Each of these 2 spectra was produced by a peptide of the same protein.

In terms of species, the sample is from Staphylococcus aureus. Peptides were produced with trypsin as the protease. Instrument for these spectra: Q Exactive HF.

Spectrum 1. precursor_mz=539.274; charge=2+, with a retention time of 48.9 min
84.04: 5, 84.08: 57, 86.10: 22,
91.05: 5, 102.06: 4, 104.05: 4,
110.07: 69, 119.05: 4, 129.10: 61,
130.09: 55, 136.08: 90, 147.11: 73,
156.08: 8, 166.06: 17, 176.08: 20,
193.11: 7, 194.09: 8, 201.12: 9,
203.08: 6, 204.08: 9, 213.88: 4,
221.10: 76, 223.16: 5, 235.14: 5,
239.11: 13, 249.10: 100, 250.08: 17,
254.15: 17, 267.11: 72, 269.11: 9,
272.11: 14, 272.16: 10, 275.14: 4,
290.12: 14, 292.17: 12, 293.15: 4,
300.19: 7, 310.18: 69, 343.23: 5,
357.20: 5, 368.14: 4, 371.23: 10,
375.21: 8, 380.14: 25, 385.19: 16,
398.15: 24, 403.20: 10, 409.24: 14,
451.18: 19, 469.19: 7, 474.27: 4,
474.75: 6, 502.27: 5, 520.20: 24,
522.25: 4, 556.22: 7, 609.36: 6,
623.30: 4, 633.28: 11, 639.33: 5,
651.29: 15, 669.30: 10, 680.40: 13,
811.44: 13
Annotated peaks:
147.11: y1
310.18: y2
409.24: y3
609.36: y5
680.40: y6
811.44: y7
474.75: y8^2+
267.11: b2
398.15: b3
469.19: b4
556.22: b5
669.30: b6
129.10: y1-18
130.09: y1-17
292.17: y2-18
293.15: y2-17
249.10: b2-18
380.14: b3-18
451.18: b4-18
651.29: b6-18
102.06: a1
239.11: a2
201.12: int. SL
203.08: int. MA
254.15: int. ASL-18
269.11: int. HM
272.11: int. MAS-18
272.16: int. ASL
290.12: int. MAS
300.19: int. SLV
371.23: int. ASLV
403.20: int. MASL
84.04: E-18 immonium
84.08: K-17 immonium
86.10: L/I immonium
104.05: M immonium
110.07: H immonium
136.08: Y immonium
Proposed sequence: EHMASLVYK
Probability correct: 99%

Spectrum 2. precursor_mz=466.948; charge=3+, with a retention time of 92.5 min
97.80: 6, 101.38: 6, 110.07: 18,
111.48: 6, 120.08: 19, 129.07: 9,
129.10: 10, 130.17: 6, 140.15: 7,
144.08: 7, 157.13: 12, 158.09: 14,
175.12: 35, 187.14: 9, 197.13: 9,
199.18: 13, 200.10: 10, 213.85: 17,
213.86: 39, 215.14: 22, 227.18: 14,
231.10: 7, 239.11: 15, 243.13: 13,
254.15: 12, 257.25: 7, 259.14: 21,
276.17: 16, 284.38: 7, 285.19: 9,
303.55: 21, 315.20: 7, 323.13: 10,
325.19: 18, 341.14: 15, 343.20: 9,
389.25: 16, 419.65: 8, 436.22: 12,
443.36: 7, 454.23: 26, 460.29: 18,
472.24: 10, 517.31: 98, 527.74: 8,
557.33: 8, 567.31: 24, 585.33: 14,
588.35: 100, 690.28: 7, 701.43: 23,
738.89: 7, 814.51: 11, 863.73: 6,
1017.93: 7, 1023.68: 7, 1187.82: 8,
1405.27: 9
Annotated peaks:
175.12: y1
276.17: y2
389.25: y3
460.29: y4
517.31: y5
588.35: y6
701.43: y7
814.51: y8
243.13: b2
472.24: b5
585.33: b6
158.09: y1-17
259.14: y2-17
454.23: b5-18
567.31: b6-18
215.14: a2
557.33: a6
129.07: int. AG
199.18: int. LL-28
200.10: int. AGA
227.18: int. LL
343.20: int. AGTL
Proposed sequence: IEAGTLLIAGAITR
Probability correct: 99%

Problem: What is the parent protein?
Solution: UDP-N-acetylglucosamine 1-carboxyvinyltransferase 1 (murA1, Q931H5).

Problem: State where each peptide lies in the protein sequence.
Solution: IEAGTLLIAGAITR (237-250), EHMASLVYK (261-269).

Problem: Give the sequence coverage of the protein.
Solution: They account for 23 of the protein's 421 residues (5%).